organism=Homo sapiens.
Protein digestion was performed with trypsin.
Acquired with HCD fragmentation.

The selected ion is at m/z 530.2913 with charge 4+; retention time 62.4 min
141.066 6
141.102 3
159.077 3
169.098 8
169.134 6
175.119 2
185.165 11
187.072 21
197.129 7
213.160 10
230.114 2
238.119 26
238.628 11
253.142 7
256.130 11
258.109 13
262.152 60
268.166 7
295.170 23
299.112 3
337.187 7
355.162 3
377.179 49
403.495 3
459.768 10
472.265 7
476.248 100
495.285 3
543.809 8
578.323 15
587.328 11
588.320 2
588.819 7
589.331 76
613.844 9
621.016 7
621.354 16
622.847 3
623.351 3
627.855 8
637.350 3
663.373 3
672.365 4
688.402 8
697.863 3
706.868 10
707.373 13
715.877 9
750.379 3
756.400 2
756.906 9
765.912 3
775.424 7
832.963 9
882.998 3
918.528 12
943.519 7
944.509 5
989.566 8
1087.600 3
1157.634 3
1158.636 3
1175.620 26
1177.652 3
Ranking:
1. ADAPVALVVHMAPASVLVDSR	99%
Calculated mass: 2117.1303 Da
Share of listed intensity explained: 74%
Precursor neutral mass: 2117.136 Da
Fragment assignments:
ion	m/z
int. AP-CO	141.102
a2	159.077
int. AP	169.098
int. PV-CO	169.134
y1	175.119
int. LV-CO	185.165
b2	187.072
int. PV	197.129
int. LV	213.160
a3	230.114
int. PAS-H2O	238.119
y4^2+	238.628
int. PAS	256.130
b3	258.109
y2	262.152
int. APV	268.166
y5^2+	295.170
b4	355.162
y3	377.179
y9^2+	472.265
y4	476.248
b12^2+	588.320
y5	589.331
y18^3+	621.016
b14^2+	672.365
y6	688.402
b15-H2O^2+	706.868
b15-H2O^2+ iso1	707.373
b15^2+	715.877
b16-H2O^2+	756.400
y16^2+	832.963
y9	943.519
b12	1175.620